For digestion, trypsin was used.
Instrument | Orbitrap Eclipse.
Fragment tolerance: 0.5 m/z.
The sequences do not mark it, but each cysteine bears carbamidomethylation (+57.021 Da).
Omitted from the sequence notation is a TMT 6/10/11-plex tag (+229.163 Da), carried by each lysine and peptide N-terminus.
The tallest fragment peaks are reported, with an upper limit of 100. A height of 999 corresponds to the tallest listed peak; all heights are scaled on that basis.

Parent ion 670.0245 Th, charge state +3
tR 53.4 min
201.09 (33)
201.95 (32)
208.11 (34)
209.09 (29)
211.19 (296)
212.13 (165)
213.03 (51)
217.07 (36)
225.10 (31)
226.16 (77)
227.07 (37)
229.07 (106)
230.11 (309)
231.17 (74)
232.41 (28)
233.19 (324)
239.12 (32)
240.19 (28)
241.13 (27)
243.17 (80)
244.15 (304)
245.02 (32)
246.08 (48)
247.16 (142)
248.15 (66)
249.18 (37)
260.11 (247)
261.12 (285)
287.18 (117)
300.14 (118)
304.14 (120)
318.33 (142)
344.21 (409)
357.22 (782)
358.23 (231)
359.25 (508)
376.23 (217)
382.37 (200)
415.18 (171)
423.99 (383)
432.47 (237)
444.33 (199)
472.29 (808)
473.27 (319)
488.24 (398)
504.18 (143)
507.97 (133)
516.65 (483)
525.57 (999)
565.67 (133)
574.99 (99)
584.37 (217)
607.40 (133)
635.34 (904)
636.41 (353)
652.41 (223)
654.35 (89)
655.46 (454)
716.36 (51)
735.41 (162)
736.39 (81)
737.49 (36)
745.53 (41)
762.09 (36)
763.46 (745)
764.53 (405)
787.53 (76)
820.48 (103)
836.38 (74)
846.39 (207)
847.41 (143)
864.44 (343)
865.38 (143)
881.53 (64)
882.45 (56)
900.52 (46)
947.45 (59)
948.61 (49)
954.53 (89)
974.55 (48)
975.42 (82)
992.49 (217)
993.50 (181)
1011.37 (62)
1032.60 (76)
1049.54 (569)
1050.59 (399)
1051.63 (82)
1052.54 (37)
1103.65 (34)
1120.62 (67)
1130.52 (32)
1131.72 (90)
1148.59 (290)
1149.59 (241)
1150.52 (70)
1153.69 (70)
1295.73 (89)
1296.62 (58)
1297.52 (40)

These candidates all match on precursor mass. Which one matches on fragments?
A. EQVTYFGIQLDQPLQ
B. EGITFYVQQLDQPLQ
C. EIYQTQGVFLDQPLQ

EIYQTQGVFLDQPLQ, candidate C.

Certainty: almost certain
Marked peaks: 243.17 is y2-NH3, 260.11 is y2, 318.33 is b3++, 357.22 is y3, 358.23 is y3 iso1, 359.25 is b1, 382.37 is b4++, 444.33 is a2, 472.29 is b2, 473.27 is b2 iso1, 525.57 is b7++, 574.99 is b8++, 607.40 is a3, 635.34 is b3, 636.41 is b3 iso1, 735.41 is a4, 763.46 is b4, 764.53 is b4 iso1, 846.39 is b5-H2O, 864.44 is b5, 865.38 is b5 iso1, 974.55 is b6-H2O, 975.42 is b6-NH3, 992.49 is b6, 1049.54 is b7, 1050.59 is b7 iso1, 1148.59 is b8, 1149.59 is b8 iso1, 1295.73 is b9, 1296.62 is b9 iso1